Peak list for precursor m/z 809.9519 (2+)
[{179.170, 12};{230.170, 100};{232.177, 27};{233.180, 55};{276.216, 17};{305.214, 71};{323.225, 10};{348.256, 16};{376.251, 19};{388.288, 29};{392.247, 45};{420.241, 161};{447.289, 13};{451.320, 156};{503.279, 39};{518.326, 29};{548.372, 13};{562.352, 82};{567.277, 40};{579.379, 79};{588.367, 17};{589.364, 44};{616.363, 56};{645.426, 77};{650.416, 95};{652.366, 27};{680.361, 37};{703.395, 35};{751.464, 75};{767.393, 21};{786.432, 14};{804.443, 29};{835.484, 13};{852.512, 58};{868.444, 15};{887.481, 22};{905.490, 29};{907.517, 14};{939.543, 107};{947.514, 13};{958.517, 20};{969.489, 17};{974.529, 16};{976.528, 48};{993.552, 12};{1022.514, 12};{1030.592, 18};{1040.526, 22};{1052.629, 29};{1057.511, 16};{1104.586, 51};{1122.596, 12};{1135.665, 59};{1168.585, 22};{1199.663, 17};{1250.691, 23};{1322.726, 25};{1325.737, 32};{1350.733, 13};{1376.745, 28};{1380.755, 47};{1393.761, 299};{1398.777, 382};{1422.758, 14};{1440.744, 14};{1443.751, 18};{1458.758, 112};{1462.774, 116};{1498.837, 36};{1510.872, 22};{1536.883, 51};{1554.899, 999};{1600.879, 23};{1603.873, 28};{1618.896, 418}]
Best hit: [TMTpro]-DM[Oxidation]ISTTAQK[TMTpro]
Reliability: near certain
Mods: a TMTpro tag on the N-terminus, oxidation on M2 and a TMTpro tag on K9
Chemical formula: C56[13C]14H121N13[15N]4O23S
Precursor error: -0.0 ppm
Matched intensity: 40%
Protein match: Muscular LMNA-interacting protein isoform X1 (MLIP, A0A9F3QTV9)
Position in protein: 564-572
Observed mass: 1617.889 Da
Order not shown by the fragments: none
Labelled peaks:
451.32 y1 +K[TMTpro]
579.38 y2 +Q
650.42 y3 +A
751.46 y4 +T
852.51 y5 +T
939.54 y6 +S
1052.63 y7 +I
1199.66 y8 +M[Oxidation]
420.24 b1 +[TMTpro]-D
567.28 b2 +M[Oxidation]
680.36 b3 +I
767.39 b4 +S
868.44 b5 +T
969.49 b6 +T
1040.53 b7 +A
1168.59 b8 +Q
562.35 y2-NH3
835.48 y5-NH3
1135.67 y8-CH4SO
503.28 b2-CH4SO
616.36 b3-CH4SO
703.40 b4-CH4SO
804.44 b5-CH4SO
905.49 b6-CH4SO
976.53 b7-CH4SO
1022.51 b7-H2O
1104.59 b8-CH4SO
392.25 a1
652.37 a3
1618.90 p
305.21 intact tag

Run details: Derived from Python bivittatus. The sample: material: heart ventricle tissue; mixed: pooled feeding timepoints (TMT multiplex). Protein cleavage by trypsin. The instrument in this experiment was Q Exactive HF-X. Processing: isotope clusters collapsed and converted to charge 1; other peaks left as measured.